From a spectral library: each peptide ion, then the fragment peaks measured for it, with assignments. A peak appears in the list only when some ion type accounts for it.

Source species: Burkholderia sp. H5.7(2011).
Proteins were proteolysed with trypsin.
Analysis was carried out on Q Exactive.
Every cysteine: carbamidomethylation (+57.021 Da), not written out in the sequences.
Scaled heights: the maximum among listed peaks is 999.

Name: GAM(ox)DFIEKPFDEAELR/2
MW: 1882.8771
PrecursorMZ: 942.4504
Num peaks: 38
175.12 107 y1
240.13 54 int. EK-H2O
258.14 19 int. EK
263.07 59 int. M(ox)D
276.10 41 b3
288.20 163 y2
327.13 18 b4-CH4SO
334.11 14 int. AM(ox)D
391.12 107 b4
410.14 38 int. M(ox)DF
446.21 32 b8-NH3++
474.20 96 b5-CH4SO
488.28 55 y4
510.20 115 a5
520.18 56 b5-H2O
538.20 195 b5
552.79 38 y9++
587.28 101 b6-CH4SO
617.33 233 y5
623.29 38 a6
633.27 47 b6-H2O
651.28 86 b6
732.35 18 y6
747.39 105 y12++
780.32 41 b7
804.89 39 y13++
878.42 35 y14++
879.41 49 y7
910.45 654 prec-CH4SO++
933.93 18 prec-NH3++
976.48 999 y8
1104.57 294 y9
1215.59 55 y10-H2O
1216.58 16 y10-NH3
1233.61 448 y10
1267.57 17 b11
1346.70 192 y11
1493.77 36 y12
Confidence: near certain